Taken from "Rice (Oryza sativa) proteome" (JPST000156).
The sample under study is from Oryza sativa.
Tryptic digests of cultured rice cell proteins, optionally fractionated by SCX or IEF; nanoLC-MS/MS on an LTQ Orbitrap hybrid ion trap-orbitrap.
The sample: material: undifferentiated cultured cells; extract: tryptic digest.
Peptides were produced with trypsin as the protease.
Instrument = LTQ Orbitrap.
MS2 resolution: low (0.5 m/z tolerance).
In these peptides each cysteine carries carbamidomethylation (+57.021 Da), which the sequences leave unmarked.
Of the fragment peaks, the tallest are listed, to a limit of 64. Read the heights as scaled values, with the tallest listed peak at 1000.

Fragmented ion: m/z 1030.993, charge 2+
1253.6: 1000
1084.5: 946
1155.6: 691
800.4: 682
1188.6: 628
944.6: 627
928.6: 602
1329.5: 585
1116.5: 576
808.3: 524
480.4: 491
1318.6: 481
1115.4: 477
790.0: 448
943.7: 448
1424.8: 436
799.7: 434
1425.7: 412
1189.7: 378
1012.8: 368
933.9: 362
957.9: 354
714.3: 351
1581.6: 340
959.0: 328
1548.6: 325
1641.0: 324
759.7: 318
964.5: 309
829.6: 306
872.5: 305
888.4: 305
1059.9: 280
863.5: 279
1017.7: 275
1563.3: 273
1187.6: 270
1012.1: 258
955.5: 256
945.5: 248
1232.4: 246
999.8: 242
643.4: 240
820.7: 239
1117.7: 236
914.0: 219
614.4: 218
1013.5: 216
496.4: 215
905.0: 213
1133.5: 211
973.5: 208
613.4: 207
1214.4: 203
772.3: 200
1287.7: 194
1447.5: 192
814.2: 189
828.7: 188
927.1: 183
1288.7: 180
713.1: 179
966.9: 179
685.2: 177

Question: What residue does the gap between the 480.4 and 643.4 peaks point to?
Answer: Gap 163.0: tyrosine (Y), residue mass 163.1.

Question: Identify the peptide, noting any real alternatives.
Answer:
1) YFMATEYAGVVDAYPHVK (99%)

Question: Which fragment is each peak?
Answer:
480.4 y4
614.4 b5
643.4 y5
714.3 y6
829.6 y7
928.6 y8
957.9 b17(2+)
1084.5 y10
1115.4 b10-18
1133.5 b10
1155.6 y11
1214.4 b11-18
1232.4 b11
1318.6 y12
1329.5 b12-18
1548.6 y14
1581.6 b14

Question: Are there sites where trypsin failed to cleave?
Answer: The peptide contains none.

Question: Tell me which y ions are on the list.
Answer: y4, y5, y6, y7, y8, y10, y11, y12 and y14.

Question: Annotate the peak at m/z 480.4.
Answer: m/z 480.4 is assigned as y4, that is, the last 4 residues (PHVK), charge 1+.